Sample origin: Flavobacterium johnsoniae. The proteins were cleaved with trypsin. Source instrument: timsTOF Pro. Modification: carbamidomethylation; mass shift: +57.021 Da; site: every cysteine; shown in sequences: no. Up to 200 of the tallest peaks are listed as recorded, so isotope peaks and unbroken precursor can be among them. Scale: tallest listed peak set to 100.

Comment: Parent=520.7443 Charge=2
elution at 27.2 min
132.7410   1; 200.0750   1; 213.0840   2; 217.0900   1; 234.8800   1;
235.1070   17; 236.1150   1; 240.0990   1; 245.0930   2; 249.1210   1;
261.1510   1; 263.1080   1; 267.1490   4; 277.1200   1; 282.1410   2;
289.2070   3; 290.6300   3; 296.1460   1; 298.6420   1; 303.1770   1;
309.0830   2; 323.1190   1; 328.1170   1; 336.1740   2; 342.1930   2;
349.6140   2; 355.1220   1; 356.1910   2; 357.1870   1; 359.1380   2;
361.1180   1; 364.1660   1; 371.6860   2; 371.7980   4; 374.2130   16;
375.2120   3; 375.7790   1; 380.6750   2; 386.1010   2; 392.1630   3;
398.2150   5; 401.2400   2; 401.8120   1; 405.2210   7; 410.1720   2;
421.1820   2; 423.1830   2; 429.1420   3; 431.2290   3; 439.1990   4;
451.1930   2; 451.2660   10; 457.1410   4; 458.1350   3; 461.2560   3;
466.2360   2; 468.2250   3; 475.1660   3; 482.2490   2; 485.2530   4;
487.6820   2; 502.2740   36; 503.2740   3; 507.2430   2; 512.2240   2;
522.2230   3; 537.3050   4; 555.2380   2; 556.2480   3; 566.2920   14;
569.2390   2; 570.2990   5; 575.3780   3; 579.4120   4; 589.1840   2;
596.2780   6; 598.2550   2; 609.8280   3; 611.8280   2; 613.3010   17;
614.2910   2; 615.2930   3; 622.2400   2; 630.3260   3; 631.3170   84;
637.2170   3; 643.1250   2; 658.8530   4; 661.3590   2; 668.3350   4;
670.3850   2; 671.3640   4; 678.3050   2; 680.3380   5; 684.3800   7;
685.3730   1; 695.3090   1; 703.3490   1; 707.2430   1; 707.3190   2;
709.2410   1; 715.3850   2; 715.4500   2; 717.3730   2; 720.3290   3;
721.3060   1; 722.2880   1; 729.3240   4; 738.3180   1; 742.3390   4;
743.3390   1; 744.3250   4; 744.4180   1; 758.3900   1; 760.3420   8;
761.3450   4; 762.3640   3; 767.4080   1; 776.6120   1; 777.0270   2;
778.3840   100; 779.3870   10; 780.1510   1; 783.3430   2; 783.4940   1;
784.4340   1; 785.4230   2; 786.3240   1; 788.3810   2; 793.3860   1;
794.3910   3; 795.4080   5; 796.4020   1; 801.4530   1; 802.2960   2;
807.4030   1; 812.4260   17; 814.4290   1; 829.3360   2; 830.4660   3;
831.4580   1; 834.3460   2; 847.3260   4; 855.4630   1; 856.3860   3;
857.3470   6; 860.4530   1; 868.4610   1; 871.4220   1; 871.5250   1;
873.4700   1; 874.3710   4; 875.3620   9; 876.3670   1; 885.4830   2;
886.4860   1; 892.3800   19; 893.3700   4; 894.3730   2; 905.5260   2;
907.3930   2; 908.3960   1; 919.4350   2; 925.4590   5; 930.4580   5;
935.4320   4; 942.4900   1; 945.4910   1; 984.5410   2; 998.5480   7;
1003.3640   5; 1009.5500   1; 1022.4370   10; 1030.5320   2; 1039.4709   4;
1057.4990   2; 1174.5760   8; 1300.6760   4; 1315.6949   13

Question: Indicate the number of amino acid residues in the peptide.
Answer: Residue count: 8.

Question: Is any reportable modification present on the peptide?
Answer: Nope.

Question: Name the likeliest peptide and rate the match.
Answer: DFFEQAQR - 0.99

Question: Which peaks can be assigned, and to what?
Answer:
235.11	a2
245.09	b2-H2O
277.12	internal FE
303.18	y2
357.19	y3-NH3
374.21	y3
392.16	b3-H2O
410.17	b3
502.27	y4
503.27	y4+i
613.30	y5-H2O
614.29	y5-NH3
631.32	y5
738.32	b6
778.38	y6
779.39	y6+i
925.46	y7